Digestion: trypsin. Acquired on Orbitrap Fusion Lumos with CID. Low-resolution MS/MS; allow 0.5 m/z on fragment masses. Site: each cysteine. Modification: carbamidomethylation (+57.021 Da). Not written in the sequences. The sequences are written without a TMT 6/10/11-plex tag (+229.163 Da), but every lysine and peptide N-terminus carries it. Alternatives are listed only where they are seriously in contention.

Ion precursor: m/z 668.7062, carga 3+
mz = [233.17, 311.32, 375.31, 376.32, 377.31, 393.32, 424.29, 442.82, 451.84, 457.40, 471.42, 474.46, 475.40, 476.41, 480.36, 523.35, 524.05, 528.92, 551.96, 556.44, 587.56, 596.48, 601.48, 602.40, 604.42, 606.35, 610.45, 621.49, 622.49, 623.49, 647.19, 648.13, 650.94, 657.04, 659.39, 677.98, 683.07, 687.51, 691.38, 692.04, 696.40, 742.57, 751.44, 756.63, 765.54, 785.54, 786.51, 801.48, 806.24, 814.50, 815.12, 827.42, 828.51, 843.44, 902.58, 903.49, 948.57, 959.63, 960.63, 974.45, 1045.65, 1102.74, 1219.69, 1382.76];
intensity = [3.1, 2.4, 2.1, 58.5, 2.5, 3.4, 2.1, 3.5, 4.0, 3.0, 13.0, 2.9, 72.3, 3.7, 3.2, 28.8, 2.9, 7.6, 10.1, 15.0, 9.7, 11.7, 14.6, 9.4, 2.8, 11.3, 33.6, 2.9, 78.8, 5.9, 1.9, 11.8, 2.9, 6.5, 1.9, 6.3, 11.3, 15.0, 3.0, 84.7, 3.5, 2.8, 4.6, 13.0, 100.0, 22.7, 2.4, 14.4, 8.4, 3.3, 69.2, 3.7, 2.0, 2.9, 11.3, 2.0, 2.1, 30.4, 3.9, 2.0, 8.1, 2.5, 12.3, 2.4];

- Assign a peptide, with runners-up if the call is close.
  NLVMNTGPYYFVK (0.99)

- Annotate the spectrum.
  376.32 y1
377.31 y1 iso1
393.32 y4^2+
442.82 b6-18^2+
451.84 b6^2+
471.42 b7-18^2+
475.40 y2
476.41 y2 iso1
480.36 b7^2+
523.35 y6^2+
528.92 b8^2+
551.96 y7^2+
556.44 b3
601.48 b9-18^2+
604.42 y3-18
610.45 b9^2+
622.49 y3
623.49 y3 iso1
683.07 b10-18^2+
687.51 b4
692.04 b10^2+
756.63 b11-18^2+
765.54 b11^2+
785.54 y4
786.51 y4 iso1
801.48 b5
806.24 b12-18^2+
815.12 b12^2+
902.58 b6
903.49 b6 iso1
948.57 y5
959.63 b7
960.63 b7 iso1
1045.65 y6
1102.74 y7
1219.69 b9
1382.76 b10

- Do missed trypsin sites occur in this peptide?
  Count: 0.

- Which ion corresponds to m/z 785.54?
  At m/z 785.54 the ion is y4, which denotes the last 4 residues (YFVK), charge 1+.

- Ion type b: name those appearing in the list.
  b3, b4, b5, b6, b7, b8, b9, b10, b11 and b12.

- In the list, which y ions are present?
  y1, y2, y3, y4, y5, y6 and y7.